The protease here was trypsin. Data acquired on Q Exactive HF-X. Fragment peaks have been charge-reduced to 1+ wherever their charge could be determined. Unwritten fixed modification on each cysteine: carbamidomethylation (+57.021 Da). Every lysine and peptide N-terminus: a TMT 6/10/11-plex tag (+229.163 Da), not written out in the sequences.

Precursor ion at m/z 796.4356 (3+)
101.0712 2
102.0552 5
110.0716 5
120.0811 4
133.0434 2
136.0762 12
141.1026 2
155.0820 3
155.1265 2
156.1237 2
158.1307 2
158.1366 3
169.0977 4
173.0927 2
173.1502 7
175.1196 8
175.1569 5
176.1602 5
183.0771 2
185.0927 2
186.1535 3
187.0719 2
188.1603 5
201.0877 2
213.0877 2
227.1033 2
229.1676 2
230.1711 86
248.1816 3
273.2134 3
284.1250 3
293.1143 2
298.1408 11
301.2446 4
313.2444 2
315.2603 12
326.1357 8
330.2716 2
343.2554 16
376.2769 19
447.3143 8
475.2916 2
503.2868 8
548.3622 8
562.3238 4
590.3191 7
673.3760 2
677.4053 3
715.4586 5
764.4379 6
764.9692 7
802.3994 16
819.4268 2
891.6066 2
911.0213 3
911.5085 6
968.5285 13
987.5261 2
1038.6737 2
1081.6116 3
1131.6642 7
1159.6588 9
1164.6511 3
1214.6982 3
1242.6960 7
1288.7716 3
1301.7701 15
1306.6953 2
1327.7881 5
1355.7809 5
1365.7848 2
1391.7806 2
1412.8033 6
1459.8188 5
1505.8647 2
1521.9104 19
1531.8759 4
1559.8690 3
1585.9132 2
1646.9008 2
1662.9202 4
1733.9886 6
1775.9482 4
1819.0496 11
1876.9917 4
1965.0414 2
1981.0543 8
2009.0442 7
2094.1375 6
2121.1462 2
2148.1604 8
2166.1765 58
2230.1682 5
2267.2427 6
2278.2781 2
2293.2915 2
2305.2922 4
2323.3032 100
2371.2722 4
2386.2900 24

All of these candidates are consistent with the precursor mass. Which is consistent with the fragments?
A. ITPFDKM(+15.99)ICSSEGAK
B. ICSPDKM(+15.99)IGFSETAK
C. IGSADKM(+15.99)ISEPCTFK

Chosen: B (ICSPDKM(+15.99)IGFSETAK). b and y ions matched in the spectrum: 3 for A, 15 for B and 3 for C.

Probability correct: 0.99
Peak assignments: intact tag at 230.1711, y1 at 376.2769, y10-CH4SO at 1521.9104, b1 at 343.2554, b5 at 802.3994, y7 at 968.5285, a1 at 315.2603, b6 at 1159.6588, y2 at 447.3143, y14-CH4SO at 1981.0543, b2 at 503.2868, y3 at 548.3622, b7-CH4SO at 1242.6960, b3 at 590.3191, a6 at 1131.6642, y12-CH4SO at 1733.9886, y5 at 764.4379, b9-CH4SO at 1412.8033, y6 at 911.5085, b8-CH4SO at 1355.7809, imm(E) at 102.0552, a3 at 562.3238, imm(F) at 120.0811, b12-CH4SO at 1775.9482, b13-CH4SO at 1876.9917, y8 at 1081.6116, b10-CH4SO at 1559.8690, y9-CH4SO at 1164.6511, y4 at 677.4053, b7 at 1306.6953, y10 at 1585.9132, b11-CH4SO at 1646.9008, a2 at 475.2916, imm(C(cam)) at 133.0434